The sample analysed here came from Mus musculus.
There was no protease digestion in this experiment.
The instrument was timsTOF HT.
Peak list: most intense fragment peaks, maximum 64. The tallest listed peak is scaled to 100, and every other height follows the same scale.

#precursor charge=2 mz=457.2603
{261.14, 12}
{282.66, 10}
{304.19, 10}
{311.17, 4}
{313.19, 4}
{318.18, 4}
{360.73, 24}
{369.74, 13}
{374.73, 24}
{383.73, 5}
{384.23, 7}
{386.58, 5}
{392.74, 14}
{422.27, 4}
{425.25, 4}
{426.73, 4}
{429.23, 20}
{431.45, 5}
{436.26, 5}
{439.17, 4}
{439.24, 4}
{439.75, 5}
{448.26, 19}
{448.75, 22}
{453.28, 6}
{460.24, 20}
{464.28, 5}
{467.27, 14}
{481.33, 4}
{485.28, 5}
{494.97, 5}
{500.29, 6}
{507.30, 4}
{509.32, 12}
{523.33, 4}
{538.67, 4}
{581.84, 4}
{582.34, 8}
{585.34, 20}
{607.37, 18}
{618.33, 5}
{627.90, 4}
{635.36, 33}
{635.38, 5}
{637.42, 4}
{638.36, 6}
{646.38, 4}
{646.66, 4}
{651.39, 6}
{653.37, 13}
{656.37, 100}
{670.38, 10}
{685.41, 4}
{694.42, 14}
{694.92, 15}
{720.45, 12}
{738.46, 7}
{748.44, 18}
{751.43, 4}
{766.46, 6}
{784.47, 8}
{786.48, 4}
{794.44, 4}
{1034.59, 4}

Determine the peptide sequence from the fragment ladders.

At charge 2+, a precursor m/z of 457.2603 gives a neutral mass of 912.506 Da.

y series | from C-terminus | start H2O + H+ (19.018):
y2 261.14: +242.12 = a gap that could be E + L/I, or K + N
y4 429.23: +168.09 = a gap that could be A + P
y5 585.34: +156.11 = R
y6 656.37: +71.03 = A
y7 784.47: +128.10 = K
The last y ion falls 129.04 short of MH+, which corresponds to E

The b-ion series, read from the N-terminus, with a start of 1.007 (one proton):
b 485.28: +484.27 = residues left unassigned
b 582.34: +97.06 = P
b 653.37: +71.03 = A
b 766.46: +113.09 = L/I
Gap from the last b ion to MH+ - H2O: 129.04 = E

matched_peptide = EKARPALE; calculated_mass = 912.503 Da. These steps cannot tell L from I.

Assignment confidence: 99%
Peak annotations: 261.14 is y2, 282.66 is b5-H2O++, 311.17 is b3-H2O, 318.18 is b6-H2O++, 374.73 is b7-H2O++, 383.73 is b7++, 384.23 is y7-NH3++, 392.74 is y7++, 429.23 is y4, 448.26 is precursor-H2O++, 448.75 is precursor-NH3++, 467.27 is b4-H2O, 485.28 is b4, 582.34 is b5, 585.34 is y5, 635.36 is b6-H2O, 638.36 is y6-H2O, 653.37 is b6, 656.37 is y6, 748.44 is b7-H2O, 766.46 is b7, 784.47 is y7